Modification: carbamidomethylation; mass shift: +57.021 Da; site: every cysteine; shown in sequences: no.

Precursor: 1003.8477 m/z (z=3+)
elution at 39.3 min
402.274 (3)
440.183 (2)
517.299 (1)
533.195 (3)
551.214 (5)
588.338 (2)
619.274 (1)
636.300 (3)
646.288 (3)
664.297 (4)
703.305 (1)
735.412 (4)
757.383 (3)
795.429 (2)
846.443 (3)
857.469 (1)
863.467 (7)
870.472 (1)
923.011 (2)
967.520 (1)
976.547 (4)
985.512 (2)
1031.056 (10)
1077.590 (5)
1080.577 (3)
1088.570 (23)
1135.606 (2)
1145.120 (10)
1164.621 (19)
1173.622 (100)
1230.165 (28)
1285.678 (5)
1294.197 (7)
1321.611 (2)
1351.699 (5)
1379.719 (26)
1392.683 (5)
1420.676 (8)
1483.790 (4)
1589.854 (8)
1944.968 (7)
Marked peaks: 402.27: y4, 517.30: y5 +D, 588.34: y6 +A, 735.41: y7 +F, 863.47: y8 +Q, 976.55: y9 +I, 1077.59: y10 +T, 1164.62: y11 +S, 1379.72: y13 +NT, 1589.85: y15 +PI, 795.43: y15^2, 923.01: y17^2 +RV, 1031.06: y19^2 +SE, 1088.57: y20^2 +D, 1145.12: y21^2 +I, 1173.62: y22^2 +G, 1230.17: y23^2 +I, 1294.20: y24^2 +Q, 1351.70: y25^2 +D, 551.21: b5, 664.30: b6 +I, 1321.61: b12, 1420.68: b13 +V, 846.44: y8-NH3, 1285.68: y24-NH3^2, 533.20: b5-H2O, 646.29: b6-H2O, 703.31: b7-H2O, 636.30: a6, 1392.68: a13
Top candidate: SYGDQIGIDSERVPINTSTIQFADALAK
Match probability: 99%
Alternative assignments: -
Elemental formula: C131H209N35O46
Error: +4.0 ppm
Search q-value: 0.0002
Neutral mass: 3008.521 Da

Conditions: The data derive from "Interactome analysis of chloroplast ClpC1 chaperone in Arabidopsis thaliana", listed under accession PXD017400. The sample material stems from Arabidopsis thaliana. The sample: material: rosette leaf, StrepTactin affinity eluate. Proteins were subjected to digestion with trypsin. The instrument used was Q Exactive.